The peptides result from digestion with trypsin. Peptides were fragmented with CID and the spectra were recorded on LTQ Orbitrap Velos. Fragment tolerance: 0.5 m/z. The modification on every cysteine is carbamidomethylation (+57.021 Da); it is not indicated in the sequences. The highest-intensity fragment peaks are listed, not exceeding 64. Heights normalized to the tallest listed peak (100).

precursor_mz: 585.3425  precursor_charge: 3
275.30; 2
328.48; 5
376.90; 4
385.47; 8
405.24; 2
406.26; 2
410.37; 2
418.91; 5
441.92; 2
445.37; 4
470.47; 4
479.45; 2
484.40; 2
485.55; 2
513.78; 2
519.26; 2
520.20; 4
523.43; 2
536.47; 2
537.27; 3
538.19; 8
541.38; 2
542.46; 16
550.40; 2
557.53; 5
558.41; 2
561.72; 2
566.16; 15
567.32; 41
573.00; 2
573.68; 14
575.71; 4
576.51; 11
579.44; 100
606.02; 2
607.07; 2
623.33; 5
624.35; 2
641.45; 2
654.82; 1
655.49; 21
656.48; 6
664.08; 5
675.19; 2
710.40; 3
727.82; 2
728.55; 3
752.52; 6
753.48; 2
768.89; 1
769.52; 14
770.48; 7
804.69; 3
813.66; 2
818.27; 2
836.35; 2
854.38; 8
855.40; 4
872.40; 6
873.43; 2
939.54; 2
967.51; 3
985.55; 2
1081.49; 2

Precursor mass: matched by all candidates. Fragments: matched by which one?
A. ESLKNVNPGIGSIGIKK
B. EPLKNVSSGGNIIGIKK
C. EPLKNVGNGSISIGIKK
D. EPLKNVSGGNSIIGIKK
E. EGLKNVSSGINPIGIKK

Best fit: E
Matched fragment ions of the b and y series: 12 for A, 10 for B, 6 for C, 10 for D and 22 for E.

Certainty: near certain, 99%
Peaks accounted for: 385.47: y7++, 441.92: y8++, 445.37: y4+, 470.47: y9++, 542.46: b5+ or y16+++, 557.53: y11++, 579.44: parent-H2O+++, 607.07: y12++, 623.33: b6-H2O+, 624.35: b6-H2O+ isotope, 655.49: y6+, 656.48: y6+ isotope, 664.08: y13++, 710.40: b7-H2O+, 752.52: y7-NH3+, 753.48: y7-NH3+ isotope, 769.52: y7+, 770.48: y7+ isotope, 854.38: b9-H2O+, 855.40: b9-H2O+ isotope, 872.40: b9+, 873.43: b9+ isotope, 967.51: b10-H2O+, 985.55: b10+